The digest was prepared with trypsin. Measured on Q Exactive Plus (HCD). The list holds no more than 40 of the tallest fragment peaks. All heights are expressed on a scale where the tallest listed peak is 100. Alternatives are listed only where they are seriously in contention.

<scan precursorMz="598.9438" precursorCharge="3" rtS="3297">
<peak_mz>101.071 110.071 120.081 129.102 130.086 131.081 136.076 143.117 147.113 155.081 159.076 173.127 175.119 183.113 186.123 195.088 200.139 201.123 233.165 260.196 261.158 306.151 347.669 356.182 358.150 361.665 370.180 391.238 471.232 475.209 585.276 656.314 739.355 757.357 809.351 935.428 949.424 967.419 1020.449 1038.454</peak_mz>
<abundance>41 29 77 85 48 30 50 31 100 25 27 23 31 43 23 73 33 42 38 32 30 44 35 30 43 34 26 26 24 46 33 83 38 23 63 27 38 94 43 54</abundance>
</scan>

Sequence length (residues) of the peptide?
16 amino acid residues.

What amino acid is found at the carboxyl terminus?
K, that is, lysine.

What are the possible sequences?
GHYLNATAGTC[Carbamidomethyl]EEMLK (firm, 99%)

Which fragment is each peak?
- y(1), 147.113
- y(2), 260.196
- y(3), 391.238
- y(6), 809.351
- y(8), 967.419
- y(9), 1038.454
- b(2), 195.088
- b(3), 358.150
- b(4), 471.232
- b(5), 585.276
- b(6), 656.314
- b(7), 757.357
- y(1)-H2O, 129.102
- y(1)-NH3, 130.086
- y(8)-H2O++, 475.209
- y(9)-H2O, 1020.449
- b(7)-H2O, 739.355
- b(7)-H2O++, 370.180
- internal GT-CO, 131.081
- internal GT, 159.076
- immonium H, 110.071
- immonium Y, 136.076

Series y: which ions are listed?
y1, y2, y3, y6, y8 and y9.

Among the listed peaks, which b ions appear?
b2, b3, b4, b5, b6 and b7.

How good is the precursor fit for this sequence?
theoretical_mz=598.9432; error=+1.1 ppm.